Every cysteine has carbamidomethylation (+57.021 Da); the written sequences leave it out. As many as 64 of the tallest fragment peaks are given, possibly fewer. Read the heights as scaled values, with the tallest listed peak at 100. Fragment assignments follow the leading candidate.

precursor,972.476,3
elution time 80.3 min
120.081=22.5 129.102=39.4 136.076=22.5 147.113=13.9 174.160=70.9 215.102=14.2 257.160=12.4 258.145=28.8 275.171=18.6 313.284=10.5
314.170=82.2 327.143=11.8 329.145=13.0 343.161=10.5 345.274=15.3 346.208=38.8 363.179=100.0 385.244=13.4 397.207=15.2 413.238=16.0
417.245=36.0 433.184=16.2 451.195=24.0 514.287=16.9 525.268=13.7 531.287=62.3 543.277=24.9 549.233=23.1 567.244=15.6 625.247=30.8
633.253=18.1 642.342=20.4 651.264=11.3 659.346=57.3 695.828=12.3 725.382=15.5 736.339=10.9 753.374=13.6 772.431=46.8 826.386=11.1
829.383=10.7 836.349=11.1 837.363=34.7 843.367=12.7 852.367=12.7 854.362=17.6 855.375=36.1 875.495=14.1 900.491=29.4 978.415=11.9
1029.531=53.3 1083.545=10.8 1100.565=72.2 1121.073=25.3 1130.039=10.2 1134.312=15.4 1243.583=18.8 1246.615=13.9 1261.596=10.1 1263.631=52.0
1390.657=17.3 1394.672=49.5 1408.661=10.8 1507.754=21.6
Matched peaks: [(147.113, "y1"), (275.171, "y2"), (346.208, "y3"), (417.245, "y4"), (531.287, "y5"), (659.346, "y6"), (772.431, "y7"), (900.491, "y8"), (1029.531, "y9"), (1100.565, "y10"), (1263.631, "y11"), (1394.672, "y12"), (1507.754, "y13"), (215.102, "b2"), (314.170, "b3"), (413.238, "b4"), (514.287, "b5"), (642.342, "b7"), (1261.596, "b13"), (1408.661, "b14"), (129.102, "y1-H2O"), (257.160, "y2-H2O"), (258.145, "y2-NH3"), (1083.545, "y10-NH3"), (1246.615, "y11-NH3"), (725.382, "b8-H2O"), (1243.583, "b13-H2O"), (1390.657, "b14-H2O"), (385.244, "a4"), (329.145, "int. AEQ"), (120.081, "Imm-F"), (136.076, "Imm-Y")]
Leading candidate: VDVVTGATESSNTFIMYAEQLQNAAQK (0.99)
Modifications: none; Calculated mass: 2914.4019 Da; Share of listed intensity explained: 59%; Cleavages seen: 19 of 26; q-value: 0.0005; Residues whose order the peaks leave open: V1-D2, G6-A7, T8-T13

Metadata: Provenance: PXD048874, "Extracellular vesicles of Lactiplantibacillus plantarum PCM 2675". EVs from cells on MRS agar by differential centrifugation; 20 µg protein in SDS Tris buffer, sonicated, TCA precipitated, Trypsin/Lys-C digested; nanoLC (UltiMate 3000) with Q Exactive HF, data-dependent MS/MS. Recorded for this sample: organism: Lactiplantibacillus plantarum; strain: PCM 2675; material: extracellular vesicles; medium: MRS agar. The peptides come from proteins digested with trypsin. The measurements were made on Q Exactive HF.